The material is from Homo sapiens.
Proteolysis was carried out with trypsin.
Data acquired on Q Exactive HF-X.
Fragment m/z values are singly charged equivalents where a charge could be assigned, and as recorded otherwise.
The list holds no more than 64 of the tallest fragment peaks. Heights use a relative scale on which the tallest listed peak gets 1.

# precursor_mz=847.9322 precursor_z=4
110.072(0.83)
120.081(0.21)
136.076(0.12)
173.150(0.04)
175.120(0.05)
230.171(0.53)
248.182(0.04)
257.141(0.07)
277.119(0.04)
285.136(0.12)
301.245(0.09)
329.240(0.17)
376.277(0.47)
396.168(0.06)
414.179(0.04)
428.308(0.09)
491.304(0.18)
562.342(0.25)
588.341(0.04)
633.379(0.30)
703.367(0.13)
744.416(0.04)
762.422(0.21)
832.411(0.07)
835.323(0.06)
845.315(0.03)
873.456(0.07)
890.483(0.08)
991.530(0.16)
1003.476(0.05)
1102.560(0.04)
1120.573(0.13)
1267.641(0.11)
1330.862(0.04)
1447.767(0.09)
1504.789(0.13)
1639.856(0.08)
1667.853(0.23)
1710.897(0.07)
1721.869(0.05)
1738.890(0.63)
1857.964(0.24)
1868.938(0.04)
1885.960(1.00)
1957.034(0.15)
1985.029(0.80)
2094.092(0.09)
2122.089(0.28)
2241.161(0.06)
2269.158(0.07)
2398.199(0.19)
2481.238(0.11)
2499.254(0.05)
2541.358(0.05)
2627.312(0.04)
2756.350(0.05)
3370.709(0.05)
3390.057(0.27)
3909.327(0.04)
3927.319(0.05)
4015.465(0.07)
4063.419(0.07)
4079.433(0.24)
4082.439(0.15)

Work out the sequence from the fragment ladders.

Since the precursor at m/z 847.9322 has charge 4+, its neutral mass is 3387.700 Da.

y series, read from the C-terminus, beginning at water plus a proton (19.018):
y1 376.277: +357.259 = K(+229.16)
y2 491.304: +115.027 = D
y3 562.342: +71.038 = A
y4 633.379: +71.037 = A
y5 762.422: +129.043 = E
y6 890.483: +128.061 = Q
y7 991.530: +101.047 = T
y8 1120.573: +129.043 = E
y9 1267.641: +147.068 = F
y? 1721.869: +454.228 = a gap that this step does not resolve
The whole peptide (MH+) lies 1666.84 above the last y ion, matching a gap that this step does not resolve

b series, N-terminal residue first, counted from a proton (1.007):
b1 329.240: +328.233 = V with the terminal +229.16
b2 428.308: +99.068 = V
b3 588.341: +160.033 = C(+57.02)
b4 703.367: +115.026 = D
b5 832.411: +129.044 = E
b7 1003.476: +171.065 = a gap, perhaps G + N
b9 1447.767: +444.291 = a gap, perhaps K(+229.16) + S
b10 1504.789: +57.022 = G
b11 1667.853: +163.064 = Y
b12 1738.890: +71.037 = A
b13 1885.960: +147.070 = F
b14 1985.029: +99.069 = V
b15 2122.089: +137.060 = H
b16 2269.158: +147.069 = F
b17 2398.199: +129.041 = E
b18 2499.254: +101.055 = T
b19 2627.312: +128.058 = Q
b20 2756.350: +129.038 = E

Combined: [TMT6plex]-VVC[Carbamidomethyl]DE[171.065][444.291]GYAFVHFETQEAADK[TMT6plex]. These steps give only the mass of each gap.

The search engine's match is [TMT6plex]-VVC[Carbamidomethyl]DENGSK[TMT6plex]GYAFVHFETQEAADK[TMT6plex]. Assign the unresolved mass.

- NG: calculated 171.064, observed 171.065
- SK[TMT6plex]: calculated 444.290, observed 444.291
Its calculated mass is 3387.701 Da, and the precursor gives 3387.700.

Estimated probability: 99%
Annotated peaks: 110.072 -> H immonium | 120.081 -> F immonium | 136.076 -> Y immonium | 230.171 -> tag ion | 257.141 -> HF-CO internal | 277.119 -> FE internal | 285.136 -> HF internal | 301.245 -> a1+ | 329.240 -> b1+ | 376.277 -> y1+ | 396.168 -> HFE-H2O internal | 414.179 -> HFE internal | 428.308 -> b2+ | 491.304 -> y2+ | 562.342 -> y3+ | 588.341 -> b3+ | 633.379 -> y4+ | 703.367 -> b4+ | 744.416 -> y5-H2O+ | 762.422 -> y5+ | 832.411 -> b5+ | 873.456 -> y6-NH3+ | 890.483 -> y6+ | 991.530 -> y7+ | 1003.476 -> b7+ | 1102.560 -> y8-H2O+ | 1120.573 -> y8+ | 1267.641 -> y9+ | 1447.767 -> b9+ | 1504.789 -> b10+ | 1639.856 -> a11+ | 1667.853 -> b11+ | 1710.897 -> a12+ | 1721.869 -> y13+ | 1738.890 -> b12+ | 1857.964 -> a13+ | 1868.938 -> b13-NH3+ | 1885.960 -> b13+ | 1957.034 -> a14+ | 1985.029 -> b14+ | 2094.092 -> a15+ | 2122.089 -> b15+ | 2241.161 -> a16+ | 2269.158 -> b16+ | 2398.199 -> b17+ | 2481.238 -> b18-H2O+ | 2499.254 -> b18+ | 2627.312 -> b19+ | 2756.350 -> b20+